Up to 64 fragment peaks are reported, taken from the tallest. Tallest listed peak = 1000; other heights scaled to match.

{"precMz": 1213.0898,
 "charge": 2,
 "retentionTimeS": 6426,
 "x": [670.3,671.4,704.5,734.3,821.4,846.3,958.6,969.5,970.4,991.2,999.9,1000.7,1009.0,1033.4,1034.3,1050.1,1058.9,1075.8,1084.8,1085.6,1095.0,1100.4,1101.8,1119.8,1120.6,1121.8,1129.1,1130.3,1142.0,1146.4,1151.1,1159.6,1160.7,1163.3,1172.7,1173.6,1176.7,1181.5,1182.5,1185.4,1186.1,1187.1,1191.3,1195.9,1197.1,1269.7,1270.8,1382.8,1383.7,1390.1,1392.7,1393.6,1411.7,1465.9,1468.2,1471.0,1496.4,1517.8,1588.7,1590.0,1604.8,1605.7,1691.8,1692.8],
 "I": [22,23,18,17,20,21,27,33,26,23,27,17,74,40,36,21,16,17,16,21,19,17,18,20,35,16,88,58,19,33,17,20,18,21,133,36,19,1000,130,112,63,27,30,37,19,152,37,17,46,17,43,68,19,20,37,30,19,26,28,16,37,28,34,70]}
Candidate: (tmt)-DM(ox)LESPDFSTVLNTC(nem)LNR
How sure: tentative, 60%
Measured neutral mass: 2424.165 Da
Ion assignments: 821.4 is b5, 1033.4 is b7, 1392.7 is y11, 1604.8 is y13, 1605.7 is y13 isotope, 1691.8 is y14

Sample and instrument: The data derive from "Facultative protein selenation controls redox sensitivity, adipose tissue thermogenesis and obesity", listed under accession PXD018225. Sample: Mus musculus. Proteins were subjected to digestion with trypsin. For these measurements the instrument was LTQ Orbitrap Velos and fragmentation was done by CID. Fragment tolerance: 0.5 m/z.